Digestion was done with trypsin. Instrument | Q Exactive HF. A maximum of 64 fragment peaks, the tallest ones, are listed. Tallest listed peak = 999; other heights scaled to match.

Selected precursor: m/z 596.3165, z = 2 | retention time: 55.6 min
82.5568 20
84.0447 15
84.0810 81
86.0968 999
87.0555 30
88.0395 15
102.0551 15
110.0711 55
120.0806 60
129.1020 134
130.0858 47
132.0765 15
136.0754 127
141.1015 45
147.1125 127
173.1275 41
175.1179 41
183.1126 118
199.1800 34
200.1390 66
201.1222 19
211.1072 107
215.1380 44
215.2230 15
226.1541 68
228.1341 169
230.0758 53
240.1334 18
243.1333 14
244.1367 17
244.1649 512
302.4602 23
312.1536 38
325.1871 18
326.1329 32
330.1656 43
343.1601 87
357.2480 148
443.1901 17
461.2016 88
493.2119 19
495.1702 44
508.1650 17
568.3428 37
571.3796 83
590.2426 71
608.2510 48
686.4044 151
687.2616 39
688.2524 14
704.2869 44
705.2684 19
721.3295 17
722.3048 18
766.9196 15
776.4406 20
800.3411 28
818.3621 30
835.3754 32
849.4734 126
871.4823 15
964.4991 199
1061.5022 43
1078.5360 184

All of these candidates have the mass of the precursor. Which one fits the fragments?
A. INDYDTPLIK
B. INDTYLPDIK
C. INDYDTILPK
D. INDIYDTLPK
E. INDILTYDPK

The peptide is INDYDTILPK (C).

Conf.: near certain
Labelled peaks:
y(1)+: 147.1125
y(2)+: 244.1649
y(3)+: 357.2480
y(5)+: 571.3796
y(6)+: 686.4044
y(7)+: 849.4734
y(8)+: 964.4991
y(9)+: 1078.5360
b(2)+: 228.1341
b(3)+: 343.1601
b(6)+: 722.3048
b(7)+: 835.3754
y(1)-H2O+: 129.1020
y(1)-NH3+: 130.0858
y(2)-H2O+: 226.1541
y(9)-NH3+: 1061.5022
b(2)-NH3+: 211.1072
b(3)-NH3+: 326.1329
b(6)-H2O+: 704.2869
b(6)-NH3+: 705.2684
b(7)-NH3+: 818.3621
a(2)+: 200.1390
int. TI: 215.1380
int. ND: 230.0758
int. DTI-H2O: 312.1536
int. DTI: 330.1656
int. DYDT: 495.1702
int. NDYD: 508.1650
imm(K-NH3): 84.0810
imm(L/I): 86.0968
imm(N): 87.0555
imm(D): 88.0395
imm(Y): 136.0754